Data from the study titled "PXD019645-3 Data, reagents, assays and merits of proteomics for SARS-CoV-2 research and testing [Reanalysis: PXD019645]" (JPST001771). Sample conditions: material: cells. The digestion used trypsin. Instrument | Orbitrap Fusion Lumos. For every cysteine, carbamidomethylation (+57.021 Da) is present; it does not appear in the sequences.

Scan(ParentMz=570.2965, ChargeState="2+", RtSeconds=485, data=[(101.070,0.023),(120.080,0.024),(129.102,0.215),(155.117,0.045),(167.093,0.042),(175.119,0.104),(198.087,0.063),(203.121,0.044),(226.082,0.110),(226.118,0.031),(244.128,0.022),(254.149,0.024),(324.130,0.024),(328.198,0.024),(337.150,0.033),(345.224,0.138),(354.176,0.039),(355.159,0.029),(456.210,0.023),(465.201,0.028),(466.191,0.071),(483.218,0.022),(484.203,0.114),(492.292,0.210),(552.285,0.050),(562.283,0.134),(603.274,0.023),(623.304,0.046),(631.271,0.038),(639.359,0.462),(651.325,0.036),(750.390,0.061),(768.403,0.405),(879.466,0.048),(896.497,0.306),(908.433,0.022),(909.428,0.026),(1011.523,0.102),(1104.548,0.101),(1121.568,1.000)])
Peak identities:
* 175.119 = y1
* 345.224 = y3
* 492.292 = y4
* 639.359 = y5
* 768.403 = y6
* 896.497 = y7
* 1011.523 = y8
* 328.198 = y3-NH3
* 750.390 = y6-H2O
* 879.466 = y7-NH3
* 226.082 = b2-H2O
* 354.176 = b3-H2O
* 355.159 = b3-NH3
* 483.218 = b4-H2O
* 484.203 = b4-NH3
* 631.271 = b5-NH3
* 101.070 = a1
* 244.128 = int DK
* 552.285 = int KEFF
* 120.080 = F immonium
Match: QDKEFFGLR [99%]
Modifications: none | Theoretical neutral mass: 1138.5771 Da | Mass error: +1.2 ppm | Matched intensity: 53% | Bond coverage: 7 of 8 | Stretches of unproven order: G7-L8